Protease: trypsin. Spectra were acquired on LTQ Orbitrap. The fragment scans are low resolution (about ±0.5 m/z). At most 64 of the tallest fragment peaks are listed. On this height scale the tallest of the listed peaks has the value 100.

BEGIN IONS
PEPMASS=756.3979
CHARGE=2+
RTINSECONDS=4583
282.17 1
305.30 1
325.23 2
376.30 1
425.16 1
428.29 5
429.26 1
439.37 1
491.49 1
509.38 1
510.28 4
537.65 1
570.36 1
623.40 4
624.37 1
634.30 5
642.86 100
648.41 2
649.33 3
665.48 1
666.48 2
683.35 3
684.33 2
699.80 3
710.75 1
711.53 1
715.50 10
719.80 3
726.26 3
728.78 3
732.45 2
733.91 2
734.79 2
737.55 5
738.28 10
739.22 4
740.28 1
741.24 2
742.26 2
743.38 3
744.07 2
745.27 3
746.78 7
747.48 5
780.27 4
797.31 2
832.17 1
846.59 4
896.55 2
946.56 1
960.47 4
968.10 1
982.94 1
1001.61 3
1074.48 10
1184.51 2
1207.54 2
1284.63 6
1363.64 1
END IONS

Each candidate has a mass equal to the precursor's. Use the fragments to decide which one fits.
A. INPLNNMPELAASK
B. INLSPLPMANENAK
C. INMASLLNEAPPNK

A
The matched b and y ions number 14 for A, 4 for B and 4 for C.

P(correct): 99%
Interpreted peaks: y12++ = 642.86 | b6-NH3 = 649.33 | b6 = 666.48 | y13++ = 699.80 | y7 = 715.50 | parent-H2O++ = 747.48 | b7-NH3 = 780.27 | b7 = 797.31 | y9 = 960.47 | y10 = 1074.48 | y12 = 1284.63